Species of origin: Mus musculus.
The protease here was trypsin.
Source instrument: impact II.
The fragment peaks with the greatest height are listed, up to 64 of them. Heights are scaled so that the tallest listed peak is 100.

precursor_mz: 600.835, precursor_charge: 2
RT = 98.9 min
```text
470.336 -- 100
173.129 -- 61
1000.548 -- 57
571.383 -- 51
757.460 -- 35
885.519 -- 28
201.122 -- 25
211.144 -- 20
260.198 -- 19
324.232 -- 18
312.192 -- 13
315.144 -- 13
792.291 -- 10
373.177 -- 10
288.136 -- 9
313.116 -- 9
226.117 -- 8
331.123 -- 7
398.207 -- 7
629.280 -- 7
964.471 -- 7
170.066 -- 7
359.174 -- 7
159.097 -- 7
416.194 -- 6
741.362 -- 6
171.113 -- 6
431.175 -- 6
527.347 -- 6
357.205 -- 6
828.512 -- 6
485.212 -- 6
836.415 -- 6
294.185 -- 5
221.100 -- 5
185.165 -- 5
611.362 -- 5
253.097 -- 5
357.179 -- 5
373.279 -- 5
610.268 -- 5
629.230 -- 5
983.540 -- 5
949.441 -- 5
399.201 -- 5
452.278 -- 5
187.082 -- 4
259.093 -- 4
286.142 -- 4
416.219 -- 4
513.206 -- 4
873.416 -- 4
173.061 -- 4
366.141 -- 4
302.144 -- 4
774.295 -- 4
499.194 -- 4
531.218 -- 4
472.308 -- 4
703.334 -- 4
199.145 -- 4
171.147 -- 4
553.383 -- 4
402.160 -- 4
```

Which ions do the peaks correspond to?
173.129 a2
201.122 b2
211.144 internal PL
260.198 y2
286.142 internal LDG
288.136 internal WT
312.192 internal TPL
315.144 internal GAW
357.179 internal LDGA
359.174 internal AWT
373.177 b4
373.279 y3
416.194 internal GAWT
470.336 y4
571.383 y5
757.460 y6
828.512 y7
885.519 y8
1000.548 y9

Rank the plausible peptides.
1) SLDGAWTPLLK (99%)

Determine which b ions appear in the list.
b2 and b4.

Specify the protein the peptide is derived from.
Laminin subunit alpha-5 (Lama5, Q61001), residues 2462 to 2472 (shared; other genes: 1).